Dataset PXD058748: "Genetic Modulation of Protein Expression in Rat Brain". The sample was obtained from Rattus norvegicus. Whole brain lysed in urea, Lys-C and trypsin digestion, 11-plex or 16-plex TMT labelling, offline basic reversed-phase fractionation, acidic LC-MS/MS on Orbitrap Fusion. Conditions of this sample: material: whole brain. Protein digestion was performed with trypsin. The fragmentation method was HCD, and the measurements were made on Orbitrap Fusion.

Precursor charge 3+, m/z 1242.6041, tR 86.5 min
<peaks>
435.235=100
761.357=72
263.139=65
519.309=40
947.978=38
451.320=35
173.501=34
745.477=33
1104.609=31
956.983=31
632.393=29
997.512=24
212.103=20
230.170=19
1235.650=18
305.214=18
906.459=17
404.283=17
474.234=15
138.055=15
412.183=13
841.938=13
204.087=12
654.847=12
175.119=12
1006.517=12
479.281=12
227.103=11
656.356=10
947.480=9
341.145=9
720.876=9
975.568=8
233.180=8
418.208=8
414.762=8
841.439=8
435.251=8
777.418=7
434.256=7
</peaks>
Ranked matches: {"(+304.21)-VDIITEEMPENALPSDEDDK(+304.21)DPNDPYR": "strong"}
Modifications: a TMTpro tag on the N-terminus and a TMTpro tag on K20
Mass error: -0.2 ppm
Intensity explained: 52%
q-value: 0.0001
From protein: AP-3 complex subunit delta-1 (Ap3d1, F7F0K5)
Position in protein: 770-796
Residues the ladder does not order: T5-E6, P9-D19, K20-D21, P22-D24, P25-Y26
Fragment assignments:
175.119	y(1)
212.103	PN internal
227.103	PE internal
305.214	tag ion
341.145	PEN internal
404.283	b(1)
412.183	PENA internal
418.208	y(3)-NH3
435.235	y(3)
519.309	b(2)
632.393	b(3)
654.847	y(8)++
745.477	b(4)
761.357	y(6)
975.568	b(6)
1104.609	b(7)
1235.650	b(8)